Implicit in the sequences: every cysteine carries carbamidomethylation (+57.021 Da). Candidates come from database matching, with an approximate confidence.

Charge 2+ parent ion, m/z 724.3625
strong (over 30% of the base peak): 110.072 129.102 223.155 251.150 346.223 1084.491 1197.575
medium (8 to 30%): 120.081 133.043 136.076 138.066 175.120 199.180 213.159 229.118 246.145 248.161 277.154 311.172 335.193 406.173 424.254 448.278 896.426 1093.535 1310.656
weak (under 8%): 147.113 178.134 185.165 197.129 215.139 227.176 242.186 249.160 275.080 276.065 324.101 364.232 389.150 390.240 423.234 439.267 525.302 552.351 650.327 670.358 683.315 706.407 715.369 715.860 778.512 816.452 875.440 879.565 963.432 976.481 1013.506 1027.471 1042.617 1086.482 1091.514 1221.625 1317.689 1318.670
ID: HLLGMNVMEFTR
Assignment confidence: 0.99
Also possible: none close
PTMs: none
Elemental formula: C63H102N18O17S2
Monoisotopic mass: 1446.7112 Da
Explained intensity: 55%
Bond coverage: 8 of 11
Protein match: Myosin-10 (MYH10, P35580)
Precursor neutral mass: 1446.710 Da
Marked peaks:
1197.575,y(10)
251.150,b(2)
223.155,a(2)
110.072,H immonium
1084.491,y(9)
346.223,b(3)-H2O
1310.656,y(11)
199.180,internal LL-CO
120.081,F immonium
896.426,y(7)
175.120,y(1)
364.232,b(3)
423.234,y(3)
227.176,internal LL
683.315,y(5)
1027.471,y(8)

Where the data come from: The origin of the sample is Homo sapiens. The fragments were produced by HCD.